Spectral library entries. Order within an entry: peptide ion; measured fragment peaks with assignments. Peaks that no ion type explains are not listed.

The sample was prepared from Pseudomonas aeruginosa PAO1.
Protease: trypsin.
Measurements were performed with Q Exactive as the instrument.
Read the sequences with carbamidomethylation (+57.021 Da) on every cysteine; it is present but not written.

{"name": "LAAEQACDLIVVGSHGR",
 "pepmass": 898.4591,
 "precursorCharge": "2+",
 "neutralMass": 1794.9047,
 "mz": [175.12,185.13,513.25,612.32,711.39,824.48,937.56,1212.62,1283.66,1411.69],
 "rel_int": [37,24,81,32,100,37,32,98,72,31],
 "annotation": ["y1","b2","y5","y6","y7","y8","y9","y11","b12","y13"]}
Estimated confidence: near certain, 99%

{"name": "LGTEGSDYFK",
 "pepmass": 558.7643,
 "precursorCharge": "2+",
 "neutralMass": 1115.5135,
 "mz": [84.04,84.08,86.10,102.06,120.08,129.10,130.09,136.08,141.07,143.12,147.11,159.08,171.11,203.10,213.09,231.10,254.15,272.16,294.18,383.19,457.25,464.71,493.22,549.76,572.27,659.30,716.32,827.36,845.37,946.42,985.42,1003.43],
 "rel_int": [10,8,100,4,14,14,8,14,4,8,19,6,22,14,7,9,5,7,14,5,16,9,35,8,4,6,51,7,22,10,9,32],
 "annotation": ["Imm-E-H2O","Imm-K-NH3","Imm-L/I","Imm-E","Imm-F","y1-H2O","y1-NH3","Imm-Y","int(GT-H2O)","a2","y1","int(GT)","b2","int(TE-CO)","int(TE-H2O)","int(TE)","b3-H2O","b3","y2","b4-H2O","y3","y8-H2O++","y9-H2O++","parent-H2O++","y4","y5","y6","y7-H2O","y7","y8","y9-H2O","y9"]}
Estimated confidence: near certain, 99%

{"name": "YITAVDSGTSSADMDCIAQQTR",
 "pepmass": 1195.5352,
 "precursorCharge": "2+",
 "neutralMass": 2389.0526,
 "mz": [173.09,175.12,249.16,276.17,277.15,360.19,378.20,404.22,431.23,449.24,520.31,532.28,548.31,603.32,876.43,991.46,1122.50,1237.54,1308.57,1395.61,1396.61,1482.64,1583.68,1640.70,1727.72,1824.77,1825.74,1842.75,1941.81],
 "rel_int": [16,10,36,16,30,15,30,27,40,28,11,27,9,58,51,26,12,14,29,34,37,53,32,53,49,14,10,100,11],
 "annotation": ["int(TA)","y1","a2","y2","b2","b3-H2O","b3","y3","b4-H2O","b4","a5","y4","b5","y5","y7","y8","y9","y10","y11","y12","y12 isotope","y13","y14","y15","y16","y17-H2O","y17-NH3","y17","y18"]}
Estimated confidence: near certain, 99%

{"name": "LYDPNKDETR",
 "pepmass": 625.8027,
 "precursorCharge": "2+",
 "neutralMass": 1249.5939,
 "mz": [136.08,175.12,212.10,249.16,276.17,277.16,279.10,392.18,405.21,421.70,430.22,479.22,487.73,520.23,569.26,616.80,648.33,762.38,859.43,974.46,1137.51],
 "rel_int": [36,10,5,49,23,13,4,17,11,10,92,3,34,13,17,11,10,10,100,36,4],
 "annotation": ["Imm-Y","y1","int(PN)","a2","y2","b2","int(YD)","b3","y3","y7-NH3++","y7++","b8-H2O++","y8++","y4","y9++","parent-H2O++","y5","y6","y7","y8","y9"]}
Estimated confidence: near certain, 99%